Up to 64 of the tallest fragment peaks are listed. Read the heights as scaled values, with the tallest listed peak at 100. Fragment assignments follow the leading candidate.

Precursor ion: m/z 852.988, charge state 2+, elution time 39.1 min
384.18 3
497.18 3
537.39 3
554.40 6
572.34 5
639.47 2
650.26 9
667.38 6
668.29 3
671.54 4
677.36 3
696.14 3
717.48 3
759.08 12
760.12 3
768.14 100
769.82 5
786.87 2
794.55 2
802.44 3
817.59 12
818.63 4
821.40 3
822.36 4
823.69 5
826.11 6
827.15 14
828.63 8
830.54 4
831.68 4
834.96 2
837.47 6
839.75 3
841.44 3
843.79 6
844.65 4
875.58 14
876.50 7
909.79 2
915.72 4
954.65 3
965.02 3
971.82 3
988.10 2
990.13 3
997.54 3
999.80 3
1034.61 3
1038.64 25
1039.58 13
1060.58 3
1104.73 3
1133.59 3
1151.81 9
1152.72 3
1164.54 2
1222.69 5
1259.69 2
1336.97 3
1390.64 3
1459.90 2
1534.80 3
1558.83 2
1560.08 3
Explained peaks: b6-NH3 (537.39), y5 (572.34), a7 (639.47), b7-NH3 (650.26), b7 (667.38), b7 isotope (668.29), y6 (671.54), y14-H2O++ (759.08), y14++ (768.14), a8 (802.44), b8 (830.54), y8 (875.58), y8 isotope (876.50), b10 (1034.61), y9 (1038.64), y9 isotope (1039.58), b11 (1133.59), y10 (1151.81), y10 isotope (1152.72), y11 (1222.69), b14 (1459.90), y14 (1534.80), b15 (1558.83)
Putative peptide: GIPTNAIYGFVNVLVK - 99%
Modifications: none | Elemental formula: C81H129N19O21 | Theoretical neutral mass: 1703.9610 Da | Backbone bonds with an ion: 9 of 15 | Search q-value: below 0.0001 | Source protein: DNA polymerase I (polA, A0ABT5UP84) | Taxon: Eubacterium limosum | Neutral mass: 1703.961 Da | Residues the ladder does not order: G1-I2, P3-N5, G9-F10, N12-L14

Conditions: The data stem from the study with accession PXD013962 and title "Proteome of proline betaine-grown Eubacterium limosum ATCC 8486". organism=Eubacterium limosum. The sample: strain: ATCC 8486; material: cells; medium: defined medium with 50 mM proline betaine; treatment: growth substrate proline betaine. The protease used was trypsin. Acquired on Orbitrap Fusion. Low-resolution MS/MS; allow 0.5 m/z on fragment masses.